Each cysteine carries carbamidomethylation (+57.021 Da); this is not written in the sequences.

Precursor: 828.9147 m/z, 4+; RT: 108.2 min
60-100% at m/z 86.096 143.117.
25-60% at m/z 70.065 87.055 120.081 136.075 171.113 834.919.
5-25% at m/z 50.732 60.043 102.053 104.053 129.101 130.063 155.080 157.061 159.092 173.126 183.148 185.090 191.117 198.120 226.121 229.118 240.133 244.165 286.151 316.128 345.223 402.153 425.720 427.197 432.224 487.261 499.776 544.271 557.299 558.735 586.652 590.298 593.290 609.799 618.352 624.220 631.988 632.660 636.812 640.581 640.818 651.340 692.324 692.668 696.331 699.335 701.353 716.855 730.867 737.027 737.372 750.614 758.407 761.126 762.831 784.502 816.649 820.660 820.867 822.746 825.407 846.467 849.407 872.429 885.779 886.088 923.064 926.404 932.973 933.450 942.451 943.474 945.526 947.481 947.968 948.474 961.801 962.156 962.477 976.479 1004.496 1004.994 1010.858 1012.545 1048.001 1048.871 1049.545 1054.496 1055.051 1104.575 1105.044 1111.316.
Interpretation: WEIDGLVEYISGGPQPGGMYFAVAHGVHAVR
How sure: 90%
Precursor mass error: +3.3 ppm; Share of listed intensity explained: 30%; Protein: DUF642 domain-containing protein (L484_003208, W9RT32); Protein positions: 66-96; Precursor neutral mass: 3311.630 Da; Stretches of unproven order: W1-E2, D4-E8, Y9-I10, P14-Q15, P16-A22, A24-H28, A29-R31
Marked peaks:
ion	m/z
imm S	60.043
imm P	70.065
imm L/I	86.096
imm E	102.053
imm M	104.053
imm F	120.081
imm Y	136.075
imm W	159.092
b2	316.128
y3	345.223
y18+++	631.988
b6-H2O	696.331
y7-NH3	758.407
y16++	834.919
y8	846.467
b8	942.451
y9	945.526
y18++	947.481
y28+++	962.156
y20++	1004.496
y20++ iso1	1004.994
y21++	1048.001

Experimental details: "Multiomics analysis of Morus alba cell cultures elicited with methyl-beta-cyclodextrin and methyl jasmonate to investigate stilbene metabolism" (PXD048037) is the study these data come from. Origin (species): Morus alba. Experimental condition: material: suspension culture cells; extract: total protein, phenol extraction, tryptic digest. Digestion was done with trypsin. Spectra were acquired by CID fragmentation; the instrument was 6550 iFunnel Q-TOF LC/MS.